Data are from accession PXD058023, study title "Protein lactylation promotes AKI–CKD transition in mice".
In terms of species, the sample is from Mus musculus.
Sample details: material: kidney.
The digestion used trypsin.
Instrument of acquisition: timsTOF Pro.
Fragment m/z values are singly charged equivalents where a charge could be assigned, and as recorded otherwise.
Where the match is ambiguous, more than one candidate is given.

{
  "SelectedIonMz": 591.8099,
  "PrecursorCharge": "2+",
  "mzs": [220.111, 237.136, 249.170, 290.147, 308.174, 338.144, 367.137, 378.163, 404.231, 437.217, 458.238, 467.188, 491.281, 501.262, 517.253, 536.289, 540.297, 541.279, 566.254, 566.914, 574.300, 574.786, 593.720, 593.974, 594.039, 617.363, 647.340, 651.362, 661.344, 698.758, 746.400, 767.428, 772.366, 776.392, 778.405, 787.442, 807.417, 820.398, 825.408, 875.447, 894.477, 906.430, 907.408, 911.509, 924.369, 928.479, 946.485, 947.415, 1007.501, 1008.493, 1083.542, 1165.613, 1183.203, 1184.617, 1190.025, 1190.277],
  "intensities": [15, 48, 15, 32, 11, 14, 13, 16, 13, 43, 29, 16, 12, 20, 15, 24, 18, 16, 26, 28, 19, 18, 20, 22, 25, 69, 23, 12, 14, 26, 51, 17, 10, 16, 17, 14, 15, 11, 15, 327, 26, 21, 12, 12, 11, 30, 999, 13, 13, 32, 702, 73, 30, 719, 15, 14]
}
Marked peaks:
290.147 → y2
617.363 → y4
746.400 → y5
875.447 → y6
946.485 → y7
1083.542 → y8
237.136 → b2
308.174 → b3
437.217 → b4
566.254 → b5
1008.493 → b8
928.479 → y7-H2O
338.144 → int HAE
467.188 → int HAEE
Leading candidate: VHAEEK(+86.04)LDR
Estimated confidence: 0.90
PTMs: hydroxyisobutyrylation on K6 | Chemical formula: C50H83N15O18 | Calculated monoisotopic mass: 1181.6041 Da | Mass error: +1.0 ppm